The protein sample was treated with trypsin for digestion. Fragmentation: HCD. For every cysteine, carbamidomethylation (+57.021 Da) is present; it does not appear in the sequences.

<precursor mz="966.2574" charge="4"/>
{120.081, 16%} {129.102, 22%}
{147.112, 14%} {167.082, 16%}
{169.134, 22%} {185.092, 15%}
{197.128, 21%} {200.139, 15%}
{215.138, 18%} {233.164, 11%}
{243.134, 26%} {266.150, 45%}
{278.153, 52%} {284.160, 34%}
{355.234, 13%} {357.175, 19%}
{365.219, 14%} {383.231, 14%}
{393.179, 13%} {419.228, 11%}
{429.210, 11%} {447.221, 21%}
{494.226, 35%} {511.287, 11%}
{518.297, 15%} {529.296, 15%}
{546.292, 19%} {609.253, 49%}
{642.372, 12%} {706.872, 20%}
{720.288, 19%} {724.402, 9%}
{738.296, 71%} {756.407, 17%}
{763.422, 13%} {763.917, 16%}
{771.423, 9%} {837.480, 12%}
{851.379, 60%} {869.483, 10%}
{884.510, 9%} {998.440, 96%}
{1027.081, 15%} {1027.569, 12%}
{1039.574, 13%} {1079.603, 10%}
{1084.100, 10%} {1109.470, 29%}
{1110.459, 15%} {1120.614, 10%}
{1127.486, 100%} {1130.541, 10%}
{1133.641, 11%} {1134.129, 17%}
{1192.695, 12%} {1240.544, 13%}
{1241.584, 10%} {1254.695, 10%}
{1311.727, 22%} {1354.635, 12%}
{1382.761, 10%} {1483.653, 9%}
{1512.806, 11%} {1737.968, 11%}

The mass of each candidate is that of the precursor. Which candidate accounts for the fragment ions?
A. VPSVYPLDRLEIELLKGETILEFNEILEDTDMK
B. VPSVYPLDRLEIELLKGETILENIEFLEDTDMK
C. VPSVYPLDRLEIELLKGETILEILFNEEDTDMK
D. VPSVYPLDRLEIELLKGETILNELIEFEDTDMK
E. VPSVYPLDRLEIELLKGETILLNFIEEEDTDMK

The answer is B.

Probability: 99%
Peaks accounted for: 120.081 = Imm-F; 129.102 = y1-18; 147.112 = y1; 167.082 = int(PS-18); 169.134 = a2; 185.092 = int(PS); 197.128 = b2; 215.138 = int(TI); 243.134 = int(LE); 266.150 = b3-18; 278.153 = y2; 284.160 = b3; 355.234 = a4; 357.175 = int(LEN); 365.219 = b4-18; 383.231 = b4; 393.179 = y3; 447.221 = int(PSVY); 494.226 = y4; 518.297 = a5; 546.292 = b5; 609.253 = y5; 720.288 = y6-18; 724.402 = int(PLDRLE); 738.296 = y6; 756.407 = b13(2+); 851.379 = y7; 869.483 = b15(2+); 998.440 = y8; 1027.569 = b9; 1109.470 = y9-18; 1110.459 = y9-17; 1127.486 = y9; 1133.641 = b20(2+); 1254.695 = b22(2+); 1311.727 = b23(2+); 1354.635 = y11; 1382.761 = b12; 1483.653 = y12; 1737.968 = b15